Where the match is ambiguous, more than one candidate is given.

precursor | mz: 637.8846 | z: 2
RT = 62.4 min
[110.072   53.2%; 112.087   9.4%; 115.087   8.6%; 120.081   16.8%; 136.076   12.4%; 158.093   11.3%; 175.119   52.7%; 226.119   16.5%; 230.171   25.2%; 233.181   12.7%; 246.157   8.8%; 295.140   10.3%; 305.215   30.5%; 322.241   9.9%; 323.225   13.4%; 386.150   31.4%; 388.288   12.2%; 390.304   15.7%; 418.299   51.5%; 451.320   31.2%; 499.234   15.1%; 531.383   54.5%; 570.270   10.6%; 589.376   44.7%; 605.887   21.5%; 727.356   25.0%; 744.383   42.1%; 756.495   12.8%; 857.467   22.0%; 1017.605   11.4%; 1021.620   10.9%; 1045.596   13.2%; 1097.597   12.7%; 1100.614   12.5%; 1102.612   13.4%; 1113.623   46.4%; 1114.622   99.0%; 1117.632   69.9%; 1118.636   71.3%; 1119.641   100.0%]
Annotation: 112.087 -> R-NH3 immonium | 158.093 -> y1-NH3 | 175.119 -> y1 | 246.157 -> y2 | 305.215 -> intact tag | 386.150 -> int. PQC[+57.0215] | 390.304 -> a1 | 418.299 -> b1 | 499.234 -> int. IPQC[+57.0215] | 531.383 -> b2 | 570.270 -> int. PQC[+57.0215]IA | 727.356 -> y6-NH3 | 744.383 -> y6 | 756.495 -> b4 | 857.467 -> y7
Matches:
1. [+304.2071]-IIPQC[+57.0215]IAR | 99%
Modifications: a TMTpro tag on the N-terminus and carbamidomethylation on C5
Calculated mass: 1273.7501 Da
Intensity explained: 34%
Bonds covered: 5 of 7
From protein: Ribosome production factor 1 (RPF1, Q9H9Y2)
Measured neutral mass: 1273.755 Da
Order not shown by the fragments: P3-Q4, C5-I6

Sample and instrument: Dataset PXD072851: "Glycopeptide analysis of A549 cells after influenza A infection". Sample conditions: organism: Homo sapiens; influenza A virus; strain: A549; material: cells; fraction: F14. The digesting enzyme was trypsin. Fragmentation | HCD.